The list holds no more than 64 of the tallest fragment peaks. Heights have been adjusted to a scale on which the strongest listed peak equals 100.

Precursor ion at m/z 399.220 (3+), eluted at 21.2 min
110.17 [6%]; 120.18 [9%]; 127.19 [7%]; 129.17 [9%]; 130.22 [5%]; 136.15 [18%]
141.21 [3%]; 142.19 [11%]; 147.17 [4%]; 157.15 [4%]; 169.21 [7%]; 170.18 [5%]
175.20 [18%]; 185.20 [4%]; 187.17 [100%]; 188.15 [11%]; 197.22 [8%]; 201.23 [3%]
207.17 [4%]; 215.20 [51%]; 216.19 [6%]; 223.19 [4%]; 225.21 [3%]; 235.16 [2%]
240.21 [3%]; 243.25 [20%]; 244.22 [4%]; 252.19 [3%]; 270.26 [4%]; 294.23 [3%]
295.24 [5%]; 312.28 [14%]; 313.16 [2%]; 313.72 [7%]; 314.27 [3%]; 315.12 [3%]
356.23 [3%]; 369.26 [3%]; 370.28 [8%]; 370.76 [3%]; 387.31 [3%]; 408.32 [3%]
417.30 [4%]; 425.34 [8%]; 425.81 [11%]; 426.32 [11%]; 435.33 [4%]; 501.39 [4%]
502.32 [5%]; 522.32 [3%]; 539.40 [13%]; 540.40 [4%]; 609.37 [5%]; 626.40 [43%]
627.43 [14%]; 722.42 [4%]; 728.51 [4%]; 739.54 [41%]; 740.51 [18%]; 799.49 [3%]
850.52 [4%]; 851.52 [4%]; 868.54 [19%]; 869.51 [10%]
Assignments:
110.17: Imm-H
175.20: y1+
187.17: a2+
197.22: b2-H2O+
215.20: b2+
294.23: y2-H2O+
295.24: y2-NH3+
312.28: y2+
313.72: y5++
370.28: y6++
408.32: y3-NH3+
425.34: y3+
425.81: y7-H2O++
522.32: y4-NH3+
539.40: y4+
540.40: y4+ isotope
626.40: y5+
627.43: y5+ isotope
739.54: y6+
740.51: y6+ isotope
868.54: y7+
869.51: y7+ isotope
Best candidate: DVIELSNLHR
Posterior probability: 0.99
Other contenders: -
Mods: none
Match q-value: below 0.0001

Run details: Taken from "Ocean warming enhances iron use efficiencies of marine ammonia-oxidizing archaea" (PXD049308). Sampled organism(s): Nitrosopumilus maritimus SCM1. Sample details: strain: SCM1; material: whole cells; medium: trace metal clean medium with 1 mM ammonia. Cleaved with trypsin. MS used: Orbitrap Fusion. Low-resolution MS/MS; allow 0.5 m/z on fragment masses.